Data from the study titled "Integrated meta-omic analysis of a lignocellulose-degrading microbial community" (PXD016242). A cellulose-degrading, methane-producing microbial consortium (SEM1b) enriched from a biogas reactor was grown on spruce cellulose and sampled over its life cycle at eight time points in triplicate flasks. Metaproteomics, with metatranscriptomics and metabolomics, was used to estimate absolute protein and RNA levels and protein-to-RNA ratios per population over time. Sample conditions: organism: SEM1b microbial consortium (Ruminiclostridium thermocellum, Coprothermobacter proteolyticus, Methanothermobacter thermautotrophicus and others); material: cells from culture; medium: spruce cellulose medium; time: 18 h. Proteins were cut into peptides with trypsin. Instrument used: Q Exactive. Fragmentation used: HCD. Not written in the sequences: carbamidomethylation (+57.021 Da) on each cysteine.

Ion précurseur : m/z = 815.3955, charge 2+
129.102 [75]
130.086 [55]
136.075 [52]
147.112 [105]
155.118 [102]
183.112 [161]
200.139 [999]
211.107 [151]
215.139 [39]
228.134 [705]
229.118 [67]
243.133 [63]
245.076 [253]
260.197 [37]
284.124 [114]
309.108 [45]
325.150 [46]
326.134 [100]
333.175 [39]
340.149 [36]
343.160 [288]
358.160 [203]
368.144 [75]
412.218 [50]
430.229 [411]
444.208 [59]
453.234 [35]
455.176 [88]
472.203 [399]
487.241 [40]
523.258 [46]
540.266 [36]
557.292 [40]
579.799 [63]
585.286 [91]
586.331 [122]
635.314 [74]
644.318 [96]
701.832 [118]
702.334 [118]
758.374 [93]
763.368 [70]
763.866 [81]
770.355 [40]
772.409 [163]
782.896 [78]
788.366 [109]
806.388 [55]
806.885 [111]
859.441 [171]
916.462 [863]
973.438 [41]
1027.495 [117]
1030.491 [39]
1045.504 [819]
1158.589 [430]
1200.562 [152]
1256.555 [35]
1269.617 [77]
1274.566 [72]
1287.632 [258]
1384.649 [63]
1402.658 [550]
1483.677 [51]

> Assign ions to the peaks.
- y1 +K, 147.112
- y3 +GE, 333.175
- y4 +P, 430.229
- y5 +R, 586.331
- y6 +W, 772.409
- y7 +S, 859.441
- y8 +G, 916.462
- y9 +E, 1045.504
- y9++, 523.258
- y10 +L, 1158.589
- y10++, 579.799
- y11 +E, 1287.632
- y11++, 644.318
- y12 +D, 1402.658
- y12++, 701.832
- y13++ +L, 758.374
- b2 +NL, 228.134
- b3 +D, 343.160
- b4 +E, 472.203
- b5 +L, 585.286
- b10, 1200.562
- b13 +PGE, 1483.677
- y1-H2O, 129.102
- y1-NH3, 130.086
- y4-H2O, 412.218
- y9-H2O, 1027.495
- y11-H2O, 1269.617
- y11-H2O++, 635.314
- y12-H2O, 1384.649
- b2-NH3, 211.107
- b3-H2O, 325.150
- b3-NH3, 326.134
- b4-NH3, 455.176
- a2, 200.139
- a4, 444.208
- a5, 557.292
- p-H2O++, 806.388
- p-NH3++, 806.885
- internal EL-CO, 215.139
- internal LD, 229.118
- internal EL, 243.133
- internal DE, 245.076
- internal PGE, 284.124
- internal LDE-H2O, 340.149
- internal LDE, 358.160
- internal GSWR, 487.241
- y12++ isotope, 702.334

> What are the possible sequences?
NLDELEGSWRPGEK (99%)

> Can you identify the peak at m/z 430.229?
Peak at m/z 430.229, assigned y4: the last 4 residues (PGEK), charge 1+.